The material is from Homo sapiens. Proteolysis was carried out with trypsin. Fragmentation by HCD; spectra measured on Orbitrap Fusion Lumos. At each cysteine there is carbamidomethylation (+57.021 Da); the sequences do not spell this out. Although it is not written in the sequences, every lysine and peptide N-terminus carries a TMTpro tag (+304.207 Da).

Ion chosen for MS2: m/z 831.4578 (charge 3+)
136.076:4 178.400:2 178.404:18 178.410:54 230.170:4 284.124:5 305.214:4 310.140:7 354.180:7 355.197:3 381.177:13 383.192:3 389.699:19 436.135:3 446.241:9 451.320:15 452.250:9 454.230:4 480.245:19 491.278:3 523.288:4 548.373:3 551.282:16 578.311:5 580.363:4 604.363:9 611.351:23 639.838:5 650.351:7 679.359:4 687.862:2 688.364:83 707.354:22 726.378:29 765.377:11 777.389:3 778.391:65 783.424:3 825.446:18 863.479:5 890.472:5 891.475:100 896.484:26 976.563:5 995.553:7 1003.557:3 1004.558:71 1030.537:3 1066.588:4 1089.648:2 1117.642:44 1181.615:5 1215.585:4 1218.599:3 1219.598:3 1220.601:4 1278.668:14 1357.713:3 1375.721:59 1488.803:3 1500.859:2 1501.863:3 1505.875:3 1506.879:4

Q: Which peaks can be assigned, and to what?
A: y1 +K 451.320, y2 +C 611.351, y3 +D 726.378, y4 +V 825.446, y5 +A 896.484, y6 +V 995.553, y7 +A 1066.588, y8 +D 1181.615, y9 +P 1278.668, y9^2+ 639.838, y10 +P 1375.721, y10^2+ 688.364, y11 +I 1488.803, b3 +SGE 578.311, b4 +E 707.354, b5 +A 778.391, b6 +L 891.475, b7 +I 1004.558, b8 +I 1117.642, y10-18 1357.713, y10-18^2+ 679.359, a6 863.479, a7 976.563, a8 1089.648, int(PDA) 284.124, int(PPD) 310.140, int(PPDA) 381.177, int(PDAV) 383.192, int(PDAVA) 454.230, int(PPDAV) 480.245, int(PPDAVA) 551.282, tag ion 305.214

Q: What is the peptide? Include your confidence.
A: SGEEALIIPPDAVAVDCK
Match probability: 99%